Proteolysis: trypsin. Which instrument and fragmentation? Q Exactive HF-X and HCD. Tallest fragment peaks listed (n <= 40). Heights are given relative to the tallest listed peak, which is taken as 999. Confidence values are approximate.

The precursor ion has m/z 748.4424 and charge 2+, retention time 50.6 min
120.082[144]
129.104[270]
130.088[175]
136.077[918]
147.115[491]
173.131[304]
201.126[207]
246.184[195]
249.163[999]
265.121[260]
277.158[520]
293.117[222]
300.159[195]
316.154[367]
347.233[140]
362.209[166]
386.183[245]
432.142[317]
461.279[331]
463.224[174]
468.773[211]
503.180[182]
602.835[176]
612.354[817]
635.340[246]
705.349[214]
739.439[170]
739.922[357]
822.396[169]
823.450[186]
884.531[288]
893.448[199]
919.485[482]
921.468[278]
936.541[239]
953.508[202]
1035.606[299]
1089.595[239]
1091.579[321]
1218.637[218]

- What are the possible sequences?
  * RNDLIPNLVNTVK - 99%

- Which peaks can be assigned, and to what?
  129.104 (y1-H2O), 130.088 (y1-NH3), 147.115 (y1), 246.184 (y2), 347.233 (y3), 386.183 (b3), 461.279 (y4), 468.773 (b8 2+), 612.354 (b5), 739.439 (precursor-H2O 2+), 739.922 (precursor-NH3 2+), 823.450 (b7), 884.531 (y8), 936.541 (b8), 1035.606 (b9)
Apparently also in the isolation window: YLEGITIDEVNTK (2+, m/z 747.90): 277.158 (b2), 362.209 (y3), 463.224 (b4), 705.349 (y6), 919.485 (y8), 1089.595 (y10), 1218.637 (y11)